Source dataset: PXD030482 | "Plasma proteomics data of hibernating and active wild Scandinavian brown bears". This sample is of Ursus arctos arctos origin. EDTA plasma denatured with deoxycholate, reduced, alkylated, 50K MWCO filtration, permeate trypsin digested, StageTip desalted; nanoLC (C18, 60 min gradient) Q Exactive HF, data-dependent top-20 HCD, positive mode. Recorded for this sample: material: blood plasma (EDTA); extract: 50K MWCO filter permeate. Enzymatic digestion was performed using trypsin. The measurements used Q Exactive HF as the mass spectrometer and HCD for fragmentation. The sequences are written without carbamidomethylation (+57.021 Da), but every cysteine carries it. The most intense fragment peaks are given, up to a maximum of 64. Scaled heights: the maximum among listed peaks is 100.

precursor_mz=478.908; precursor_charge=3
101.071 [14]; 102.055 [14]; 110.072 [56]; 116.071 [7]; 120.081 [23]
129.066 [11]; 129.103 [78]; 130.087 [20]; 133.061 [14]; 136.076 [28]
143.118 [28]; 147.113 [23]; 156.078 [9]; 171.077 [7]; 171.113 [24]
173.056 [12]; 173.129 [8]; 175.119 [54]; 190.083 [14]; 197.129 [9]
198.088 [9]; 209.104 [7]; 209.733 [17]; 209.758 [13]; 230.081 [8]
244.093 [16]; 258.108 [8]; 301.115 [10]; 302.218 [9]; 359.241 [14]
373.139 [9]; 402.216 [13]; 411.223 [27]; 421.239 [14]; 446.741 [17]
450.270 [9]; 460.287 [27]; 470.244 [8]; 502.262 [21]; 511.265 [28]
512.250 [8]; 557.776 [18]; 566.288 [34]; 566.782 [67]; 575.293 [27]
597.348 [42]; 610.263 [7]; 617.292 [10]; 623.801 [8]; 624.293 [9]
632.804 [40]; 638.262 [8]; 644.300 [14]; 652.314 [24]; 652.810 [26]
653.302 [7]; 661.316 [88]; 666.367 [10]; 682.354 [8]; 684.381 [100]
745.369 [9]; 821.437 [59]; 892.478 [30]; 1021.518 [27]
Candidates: {"LGN(deam)QEAHSHTALR": 0.98}
Mods: deamidation on N3; Backbone bonds with an ion: 11 of 12; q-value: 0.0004; Residues the ladder does not order: A11-L12
Peak identities: 101.071 -> immonium Q | 102.055 -> immonium E | 110.072 -> immonium H | 143.118 -> a2 | 171.113 -> b2 | 173.056 -> internal GN(deam) | 175.119 -> y1 | 209.104 -> internal AH | 244.093 -> internal N(deam)Q | 258.108 -> internal QE | 301.115 -> internal GN(deam)Q | 359.241 -> y3 | 402.216 -> y7-H2O²⁺ | 411.223 -> y7²⁺ | 446.741 -> y8²⁺ | 460.287 -> y4 | 502.262 -> y9-H2O²⁺ | 511.265 -> y9²⁺ | 566.288 -> y10-H2O²⁺ | 566.782 -> y10-NH3²⁺ | 575.293 -> y10²⁺ | 597.348 -> y5 | 623.801 -> y11-H2O²⁺ | 624.293 -> y11-NH3²⁺ | 632.804 -> y11²⁺ | 652.314 -> y12-H2O²⁺ | 652.810 -> y12-NH3²⁺ | 661.316 -> y12²⁺ | 666.367 -> y6-H2O | 684.381 -> y6 | 821.437 -> y7 | 892.478 -> y8 | 1021.518 -> y9